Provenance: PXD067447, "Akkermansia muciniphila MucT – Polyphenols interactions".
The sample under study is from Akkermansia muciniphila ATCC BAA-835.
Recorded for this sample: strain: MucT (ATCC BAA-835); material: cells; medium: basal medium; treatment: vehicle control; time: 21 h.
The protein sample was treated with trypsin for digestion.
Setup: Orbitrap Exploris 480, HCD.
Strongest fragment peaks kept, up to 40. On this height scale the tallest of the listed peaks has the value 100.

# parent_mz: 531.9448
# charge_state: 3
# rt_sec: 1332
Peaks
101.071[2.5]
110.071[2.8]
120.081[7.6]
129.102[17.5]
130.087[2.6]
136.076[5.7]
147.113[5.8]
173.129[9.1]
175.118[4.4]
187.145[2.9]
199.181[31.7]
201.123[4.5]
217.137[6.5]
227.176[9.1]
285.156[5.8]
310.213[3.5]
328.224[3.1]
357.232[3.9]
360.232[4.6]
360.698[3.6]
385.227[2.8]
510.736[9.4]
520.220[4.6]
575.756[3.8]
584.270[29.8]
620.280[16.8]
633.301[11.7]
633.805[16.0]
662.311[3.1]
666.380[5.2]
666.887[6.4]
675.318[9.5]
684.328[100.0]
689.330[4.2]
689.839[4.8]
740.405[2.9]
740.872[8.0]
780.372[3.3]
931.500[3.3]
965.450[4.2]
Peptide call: LITVFGCGGDRDRGK (99%)
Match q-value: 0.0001
Source protein: UDP-N-acetylmuramoyl-L-alanyl-D-glutamate--2,6-diaminopimelate ligase (murE, B2UPL3)
Residues: 380-394
Species: Akkermansia muciniphila
Annotation:
684.33 → y13^2+
199.18 → a2
584.27 → y11^2+
129.10 → y1-18
633.81 → y12^2+
675.32 → y13-18^2+
510.74 → y10^2+
173.13 → internal-TV-28
227.18 → b2
740.87 → y14^2+
120.08 → imm F
147.11 → y1
360.23 → y3
201.12 → internal-TV
575.76 → y11-17^2+
310.21 → b3-18
328.22 → b3
130.09 → y1-17